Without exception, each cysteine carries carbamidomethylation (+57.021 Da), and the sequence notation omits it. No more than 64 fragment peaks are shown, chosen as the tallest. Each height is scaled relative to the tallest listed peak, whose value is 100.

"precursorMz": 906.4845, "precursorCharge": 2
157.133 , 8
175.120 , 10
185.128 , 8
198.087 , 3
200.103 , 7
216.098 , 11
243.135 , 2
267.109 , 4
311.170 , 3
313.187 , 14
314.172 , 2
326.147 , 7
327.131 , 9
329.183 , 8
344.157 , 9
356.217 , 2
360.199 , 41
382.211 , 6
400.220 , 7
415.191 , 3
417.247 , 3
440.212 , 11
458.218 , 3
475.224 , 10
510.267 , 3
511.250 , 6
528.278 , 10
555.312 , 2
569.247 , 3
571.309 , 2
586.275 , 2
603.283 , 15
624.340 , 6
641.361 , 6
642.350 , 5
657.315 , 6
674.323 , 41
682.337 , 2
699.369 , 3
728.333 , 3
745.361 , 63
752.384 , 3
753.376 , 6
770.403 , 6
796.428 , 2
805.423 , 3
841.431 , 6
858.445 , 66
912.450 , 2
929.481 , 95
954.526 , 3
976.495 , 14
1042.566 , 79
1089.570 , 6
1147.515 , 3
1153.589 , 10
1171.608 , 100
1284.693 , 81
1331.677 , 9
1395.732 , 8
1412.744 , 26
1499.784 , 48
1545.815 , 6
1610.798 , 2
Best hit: LAQSQLELALAAQDGQR
Estimated probability: 0.99
Mods: none; Calculated monoisotopic mass: 1810.9537 Da; Precursor mass error: +0.4 ppm; Explained intensity: 89%; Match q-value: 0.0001; Neutral mass: 1810.954 Da
Peak assignments: 175.120 is y1, 360.199 is y3, 475.224 is y4, 603.283 is y5, 674.323 is y6, 745.361 is y7, 858.445 is y8, 929.481 is y9, 1042.566 is y10, 1171.608 is y11, 1284.693 is y12, 1412.744 is y13, 1499.784 is y14, 185.128 is b2, 313.187 is b3, 400.220 is b4, 528.278 is b5, 641.361 is b6, 770.403 is b7, 954.526 is b9, 728.333 is y7-NH3, 912.450 is y9-NH3, 1153.589 is y11-H2O, 1395.732 is y13-NH3, 805.423 is y15-H2O 2+, 382.211 is b4-H2O, 510.267 is b5-H2O, 511.250 is b5-NH3, 624.340 is b6-NH3, 753.376 is b7-NH3, 157.133 is a2, 198.087 is QS-H2O internal, 200.103 is AQ internal, 216.098 is QS internal, 243.135 is LE internal, 311.170 is SQL-H2O internal, 314.172 is ELA internal, 326.147 is QSQ-H2O internal, 329.183 is SQL internal, 344.157 is QSQ internal, 356.217 is LEL internal, 415.191 is AQSQ internal

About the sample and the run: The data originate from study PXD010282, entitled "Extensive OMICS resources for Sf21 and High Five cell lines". Organisms in this study: Spodoptera frugiperda and Trichoplusia ni. Experimental condition: strain: High Five; material: cells; extract: tryptic peptides, high pH reversed-phase prefractionated; method: MaxQuant Andromeda peak list, HCD FTMS. Cleavage enzyme: trypsin. These are deconvoluted peaks, so an ion of higher charge, the precursor included, can appear at its 1+ m/z.